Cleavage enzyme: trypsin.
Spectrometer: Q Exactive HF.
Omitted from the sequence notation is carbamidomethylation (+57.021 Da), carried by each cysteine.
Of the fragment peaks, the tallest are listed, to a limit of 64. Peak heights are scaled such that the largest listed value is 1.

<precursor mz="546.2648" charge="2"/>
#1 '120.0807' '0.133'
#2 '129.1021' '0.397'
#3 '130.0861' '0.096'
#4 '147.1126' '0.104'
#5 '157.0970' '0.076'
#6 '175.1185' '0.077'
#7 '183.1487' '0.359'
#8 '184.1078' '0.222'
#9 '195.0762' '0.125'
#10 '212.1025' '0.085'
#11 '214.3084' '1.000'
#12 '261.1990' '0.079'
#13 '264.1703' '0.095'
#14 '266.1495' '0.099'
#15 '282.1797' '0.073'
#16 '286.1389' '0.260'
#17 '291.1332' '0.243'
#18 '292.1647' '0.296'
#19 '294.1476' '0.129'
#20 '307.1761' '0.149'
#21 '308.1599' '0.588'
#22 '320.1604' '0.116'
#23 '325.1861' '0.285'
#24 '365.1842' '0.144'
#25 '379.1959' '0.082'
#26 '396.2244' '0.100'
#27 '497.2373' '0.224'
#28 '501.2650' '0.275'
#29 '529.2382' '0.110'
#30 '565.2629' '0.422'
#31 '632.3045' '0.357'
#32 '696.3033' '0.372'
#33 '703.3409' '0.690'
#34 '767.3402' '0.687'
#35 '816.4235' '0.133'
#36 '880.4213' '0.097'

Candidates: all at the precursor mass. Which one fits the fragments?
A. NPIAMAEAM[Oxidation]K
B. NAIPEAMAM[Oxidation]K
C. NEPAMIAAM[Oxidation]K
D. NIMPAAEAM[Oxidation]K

Choose A, NPIAMAEAM[Oxidation]K.

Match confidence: almost certain, 99%
Ions assigned: 129.10 y1-18, 130.09 y1-17, 147.11 y1, 184.11 a2, 195.08 b2-17, 212.10 b2, 282.18 internal PIA, 294.15 y2, 307.18 b3-18, 308.16 b3-17, 325.19 b3, 365.18 y3, 379.20 b4-17, 396.22 b4, 501.27 y5-64, 565.26 y5, 632.30 y6-64, 696.30 y6, 703.34 y7-64, 767.34 y7, 816.42 y8-64, 880.42 y8